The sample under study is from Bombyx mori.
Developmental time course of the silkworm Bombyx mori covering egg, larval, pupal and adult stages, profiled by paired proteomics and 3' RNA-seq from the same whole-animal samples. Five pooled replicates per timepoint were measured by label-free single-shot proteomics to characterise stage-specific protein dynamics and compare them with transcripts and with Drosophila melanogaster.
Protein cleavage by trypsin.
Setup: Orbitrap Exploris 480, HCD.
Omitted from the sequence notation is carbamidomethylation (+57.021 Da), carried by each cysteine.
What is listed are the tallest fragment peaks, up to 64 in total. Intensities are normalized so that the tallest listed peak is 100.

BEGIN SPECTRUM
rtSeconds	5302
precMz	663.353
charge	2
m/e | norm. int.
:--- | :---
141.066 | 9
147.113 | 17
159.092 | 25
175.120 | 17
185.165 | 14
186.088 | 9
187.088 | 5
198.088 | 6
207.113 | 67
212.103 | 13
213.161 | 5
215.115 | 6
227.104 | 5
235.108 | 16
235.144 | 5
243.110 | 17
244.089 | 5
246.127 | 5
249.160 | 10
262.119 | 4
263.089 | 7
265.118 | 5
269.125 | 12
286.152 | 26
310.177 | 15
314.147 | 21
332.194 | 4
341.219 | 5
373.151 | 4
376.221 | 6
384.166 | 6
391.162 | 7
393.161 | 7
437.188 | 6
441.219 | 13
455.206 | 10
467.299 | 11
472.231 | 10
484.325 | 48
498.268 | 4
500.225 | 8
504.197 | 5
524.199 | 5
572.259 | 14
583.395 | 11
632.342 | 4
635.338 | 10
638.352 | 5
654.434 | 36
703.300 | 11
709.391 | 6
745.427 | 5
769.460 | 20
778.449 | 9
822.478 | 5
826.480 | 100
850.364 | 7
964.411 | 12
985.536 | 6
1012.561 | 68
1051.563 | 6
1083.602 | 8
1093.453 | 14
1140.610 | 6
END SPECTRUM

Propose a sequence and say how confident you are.
GGAGAWGDAVPVLR [99%]

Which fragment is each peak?
W immonium: 159.092
y1: 175.120
VL-CO internal: 185.165
b3: 186.088
VL internal: 213.161
a4: 215.115
b4: 243.110
a5: 286.152
b5: 314.147
y4-NH3: 467.299
a6: 472.231
y4: 484.325
y9-NH3 2+: 498.268
b6: 500.225
y5: 583.395
y6: 654.434
y7: 769.460
y8: 826.480
y9: 1012.561
y10: 1083.602
y11: 1140.610
Likely co-fragmented peptide: AYENFMMMYK (2+, m/z 664.28): y1 147.113, b2 235.108, y2 310.177, y3 441.219, y4 572.259, y5 703.300, y6 850.364, y7 964.411, y8 1093.453